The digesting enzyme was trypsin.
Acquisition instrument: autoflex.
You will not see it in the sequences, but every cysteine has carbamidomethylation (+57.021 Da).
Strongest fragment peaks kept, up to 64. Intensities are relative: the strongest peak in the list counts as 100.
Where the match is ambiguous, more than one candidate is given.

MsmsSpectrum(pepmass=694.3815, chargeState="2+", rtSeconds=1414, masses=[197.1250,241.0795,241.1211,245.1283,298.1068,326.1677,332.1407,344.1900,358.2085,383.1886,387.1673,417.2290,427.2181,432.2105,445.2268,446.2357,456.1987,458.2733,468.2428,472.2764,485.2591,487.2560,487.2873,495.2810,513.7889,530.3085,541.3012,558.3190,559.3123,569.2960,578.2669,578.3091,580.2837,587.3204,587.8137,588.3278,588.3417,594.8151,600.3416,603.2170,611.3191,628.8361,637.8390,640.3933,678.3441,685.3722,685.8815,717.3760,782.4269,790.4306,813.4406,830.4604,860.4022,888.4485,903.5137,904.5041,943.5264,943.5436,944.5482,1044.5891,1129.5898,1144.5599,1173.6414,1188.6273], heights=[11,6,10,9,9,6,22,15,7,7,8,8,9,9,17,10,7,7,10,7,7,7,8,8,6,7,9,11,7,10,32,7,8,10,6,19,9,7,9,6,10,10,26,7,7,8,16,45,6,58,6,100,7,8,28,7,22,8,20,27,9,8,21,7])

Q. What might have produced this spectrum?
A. ITETIIETDKPK - very high, 99%

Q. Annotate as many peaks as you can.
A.
- 197.1250: b2-H2O
- 326.1677: b3-H2O
- 427.2181: b4-H2O
- 445.2268: b4
- 472.2764: y8^2
- 487.2873: y4
- 513.7889: y9-H2O^2
- 558.3190: b5
- 578.3091: y10-H2O^2
- 587.3204: y10^2
- 588.3417: y5
- 628.8361: y11-H2O^2
- 637.8390: y11^2
- 685.3722: p-H2O^2
- 685.8815: p-NH3^2
- 717.3760: y6
- 782.4269: b7-H2O
- 813.4406: y7-NH3
- 830.4604: y7
- 943.5436: y8
- 1044.5891: y9
- 1173.6414: y10